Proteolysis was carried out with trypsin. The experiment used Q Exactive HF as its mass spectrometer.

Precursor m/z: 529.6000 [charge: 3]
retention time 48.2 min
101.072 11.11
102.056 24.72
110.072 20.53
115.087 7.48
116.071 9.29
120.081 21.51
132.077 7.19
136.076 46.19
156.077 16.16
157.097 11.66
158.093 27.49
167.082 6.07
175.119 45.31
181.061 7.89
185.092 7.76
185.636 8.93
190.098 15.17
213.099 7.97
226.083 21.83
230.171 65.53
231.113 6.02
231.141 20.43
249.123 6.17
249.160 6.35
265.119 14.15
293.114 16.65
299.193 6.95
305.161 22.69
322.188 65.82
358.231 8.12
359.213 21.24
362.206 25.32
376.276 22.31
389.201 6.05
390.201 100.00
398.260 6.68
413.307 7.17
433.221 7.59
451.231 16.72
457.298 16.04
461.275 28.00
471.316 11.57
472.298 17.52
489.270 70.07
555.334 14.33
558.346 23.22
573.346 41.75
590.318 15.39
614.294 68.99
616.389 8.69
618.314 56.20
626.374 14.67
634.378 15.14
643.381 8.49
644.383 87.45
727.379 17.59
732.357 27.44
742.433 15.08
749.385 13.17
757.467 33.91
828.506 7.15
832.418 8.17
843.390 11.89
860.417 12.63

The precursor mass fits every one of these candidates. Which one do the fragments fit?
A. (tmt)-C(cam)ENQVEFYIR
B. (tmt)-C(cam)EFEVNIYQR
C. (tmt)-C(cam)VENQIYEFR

Chosen: C ((tmt)-C(cam)VENQIYEFR). Matched b and y fragment ions: 4 for A, 2 for B and 10 for C.

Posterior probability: 0.99
Fragment annotation: [(175.119, "y1"), (322.188, "y2"), (451.231, "y3"), (614.294, "y4"), (727.379, "y5"), (390.201, "b1"), (489.270, "b2"), (618.314, "b3"), (732.357, "b4"), (860.417, "b5"), (158.093, "y1-NH3"), (305.161, "y2-NH3"), (433.221, "y3-H2O"), (843.390, "b5-NH3"), (362.206, "a1"), (461.275, "a2"), (590.318, "a3"), (832.418, "a5"), (265.119, "internal YE-CO"), (293.114, "internal YE"), (101.072, "immonium Q"), (102.056, "immonium E"), (120.081, "immonium F"), (136.076, "immonium Y"), (230.171, "cleaved tag")]